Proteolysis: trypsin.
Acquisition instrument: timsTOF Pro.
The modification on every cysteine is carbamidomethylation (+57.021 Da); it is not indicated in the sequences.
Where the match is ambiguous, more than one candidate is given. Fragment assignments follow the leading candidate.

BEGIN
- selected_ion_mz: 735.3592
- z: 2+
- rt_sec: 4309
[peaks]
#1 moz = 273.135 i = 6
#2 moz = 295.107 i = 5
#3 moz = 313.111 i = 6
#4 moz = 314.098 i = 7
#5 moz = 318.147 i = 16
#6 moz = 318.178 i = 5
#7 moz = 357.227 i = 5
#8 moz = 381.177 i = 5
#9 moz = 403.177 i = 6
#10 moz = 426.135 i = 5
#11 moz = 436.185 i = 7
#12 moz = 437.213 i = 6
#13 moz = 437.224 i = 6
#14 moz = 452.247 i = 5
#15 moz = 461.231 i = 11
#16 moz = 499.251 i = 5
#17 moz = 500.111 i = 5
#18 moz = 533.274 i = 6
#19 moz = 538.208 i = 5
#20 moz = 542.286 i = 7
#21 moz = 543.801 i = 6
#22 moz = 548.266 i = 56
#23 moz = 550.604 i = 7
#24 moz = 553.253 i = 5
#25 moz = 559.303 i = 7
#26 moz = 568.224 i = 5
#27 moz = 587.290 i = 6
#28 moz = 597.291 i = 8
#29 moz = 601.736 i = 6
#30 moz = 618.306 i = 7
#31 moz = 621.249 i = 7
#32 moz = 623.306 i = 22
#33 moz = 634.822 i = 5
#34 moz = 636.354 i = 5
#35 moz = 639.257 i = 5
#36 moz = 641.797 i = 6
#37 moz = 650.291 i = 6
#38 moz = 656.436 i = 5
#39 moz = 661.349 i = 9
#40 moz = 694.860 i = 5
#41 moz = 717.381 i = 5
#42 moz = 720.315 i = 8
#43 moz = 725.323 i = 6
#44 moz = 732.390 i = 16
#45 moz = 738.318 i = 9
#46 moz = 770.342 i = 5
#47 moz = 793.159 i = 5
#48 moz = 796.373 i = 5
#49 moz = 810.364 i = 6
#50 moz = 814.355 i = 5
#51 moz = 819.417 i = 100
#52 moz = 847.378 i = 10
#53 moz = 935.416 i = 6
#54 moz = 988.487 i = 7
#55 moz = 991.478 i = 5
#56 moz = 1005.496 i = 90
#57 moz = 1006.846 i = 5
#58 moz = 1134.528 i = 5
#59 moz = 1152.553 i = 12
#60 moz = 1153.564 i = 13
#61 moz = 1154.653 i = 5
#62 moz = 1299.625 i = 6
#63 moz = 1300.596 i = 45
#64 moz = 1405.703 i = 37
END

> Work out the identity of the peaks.
  461.23 y4
  548.27 y5
  661.35 y6
  732.39 y7
  819.42 y8
  1005.50 y9
  1152.55 y10
  318.15 b3
  738.32 b6
  988.49 y9-NH3
  641.80 y11-NH3 2+
  720.32 b6-H2O
  991.48 b9-H2O
  568.22 internal M(ox)FWS
  1153.56 y10 M+1

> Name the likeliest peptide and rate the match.
  GLM(ox)FWSAISNEAK: 0.99

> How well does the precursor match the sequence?
Theory gives m/z 735.3583; the error is then +1.2 ppm.

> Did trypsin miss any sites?
None present.

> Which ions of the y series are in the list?
y4, y5, y6, y7, y8, y9 and y10.

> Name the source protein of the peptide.
Prolow-density lipoprotein receptor-related protein 1 isoform X1 (LOC106580049, A0A1S3NKZ3, Salmo salar), residues 817 to 829; it is shared, with other genes numbering 1.